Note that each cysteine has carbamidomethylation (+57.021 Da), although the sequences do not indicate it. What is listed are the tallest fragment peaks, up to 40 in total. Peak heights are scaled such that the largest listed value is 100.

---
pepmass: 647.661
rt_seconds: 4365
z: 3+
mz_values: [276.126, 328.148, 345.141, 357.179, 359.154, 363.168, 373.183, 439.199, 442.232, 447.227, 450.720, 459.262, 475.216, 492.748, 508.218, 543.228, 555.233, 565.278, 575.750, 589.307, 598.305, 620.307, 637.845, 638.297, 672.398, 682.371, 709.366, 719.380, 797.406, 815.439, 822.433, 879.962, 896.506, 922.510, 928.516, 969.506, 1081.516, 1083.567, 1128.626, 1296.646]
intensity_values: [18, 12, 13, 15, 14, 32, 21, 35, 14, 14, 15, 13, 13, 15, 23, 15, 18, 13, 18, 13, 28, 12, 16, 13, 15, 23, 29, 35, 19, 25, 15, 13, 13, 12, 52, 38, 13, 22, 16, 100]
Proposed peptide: DAGFIYFGAALPNDKDVK (60%); something else (40%)
Observed mass: 1939.961 Da
Identified fragments: 637.85 (y12 2+), 719.38 (y13 2+), 797.41 (y7-H2O), 815.44 (y7), 928.52 (y8)

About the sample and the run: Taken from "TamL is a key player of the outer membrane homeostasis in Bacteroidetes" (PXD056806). The sample comes from Flavobacterium johnsoniae. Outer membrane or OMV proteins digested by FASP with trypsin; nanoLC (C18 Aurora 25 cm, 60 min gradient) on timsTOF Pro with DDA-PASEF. Recorded for this sample: medium: CYE medium. The digestion used trypsin. The mass spectrometer used for acquisition was timsTOF Pro.